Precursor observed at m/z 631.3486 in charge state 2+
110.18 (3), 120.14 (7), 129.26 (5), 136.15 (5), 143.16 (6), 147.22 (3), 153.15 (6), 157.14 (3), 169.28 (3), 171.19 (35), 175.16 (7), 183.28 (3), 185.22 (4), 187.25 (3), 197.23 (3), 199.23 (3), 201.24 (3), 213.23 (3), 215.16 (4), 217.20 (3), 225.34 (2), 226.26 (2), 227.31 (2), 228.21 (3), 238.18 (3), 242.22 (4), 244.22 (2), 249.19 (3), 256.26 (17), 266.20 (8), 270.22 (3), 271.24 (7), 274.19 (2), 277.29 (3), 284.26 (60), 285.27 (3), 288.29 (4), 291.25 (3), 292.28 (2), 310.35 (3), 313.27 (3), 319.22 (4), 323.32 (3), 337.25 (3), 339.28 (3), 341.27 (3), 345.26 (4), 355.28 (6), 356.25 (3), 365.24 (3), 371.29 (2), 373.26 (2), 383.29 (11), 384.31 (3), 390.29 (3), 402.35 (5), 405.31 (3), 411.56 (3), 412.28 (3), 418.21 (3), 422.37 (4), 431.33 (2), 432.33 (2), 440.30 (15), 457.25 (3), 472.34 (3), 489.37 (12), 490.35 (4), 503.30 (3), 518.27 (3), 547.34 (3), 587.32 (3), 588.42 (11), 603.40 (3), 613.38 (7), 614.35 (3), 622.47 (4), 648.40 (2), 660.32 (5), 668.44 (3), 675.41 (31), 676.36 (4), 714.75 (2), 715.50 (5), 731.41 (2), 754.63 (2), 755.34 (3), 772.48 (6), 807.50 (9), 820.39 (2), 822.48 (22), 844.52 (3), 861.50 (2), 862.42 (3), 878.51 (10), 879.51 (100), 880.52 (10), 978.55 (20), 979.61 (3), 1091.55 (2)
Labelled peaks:
y1 +R 175.16
y2 +L 288.29
y3 +N 402.35
y4 +S 489.37
y5 +V 588.42
y6 +S 675.41
y7 +F 822.48
y8 +G 879.51
y9 +V 978.55
b2 +(ac)-AG 171.19
b3 +L 284.26
b4 +V 383.29
b5 +G 440.30
b6 +F 587.32
y1-H2O 157.14
y2-H2O 270.22
y2-NH3 271.24
y4-NH3 472.34
y8-H2O 861.50
b2-H2O 153.15
b3-H2O 266.20
b4-H2O 365.24
b5-H2O 422.37
a2 143.16
a3 256.26
a4 355.28
a5 412.28
imm. F 120.14
y4+i 490.35
y6+i 676.36
y8+i 880.52
y9+i 979.61
Call: (ac)-AGLVGFSVSNLR
P(correct): 80%
Competing matches: none in contention

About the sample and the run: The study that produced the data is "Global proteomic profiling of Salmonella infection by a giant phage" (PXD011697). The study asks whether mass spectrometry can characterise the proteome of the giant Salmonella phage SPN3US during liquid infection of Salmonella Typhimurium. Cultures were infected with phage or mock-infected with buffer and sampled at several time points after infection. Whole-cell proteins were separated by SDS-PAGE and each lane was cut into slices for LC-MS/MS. Recorded for this sample: organism: Salmonella enterica serovar Typhimurium; material: cells; medium: M9CA medium with glucose. Enzymatic digestion was performed using trypsin. Instrument = Orbitrap Fusion Lumos. Fragment tolerance: 0.5 m/z.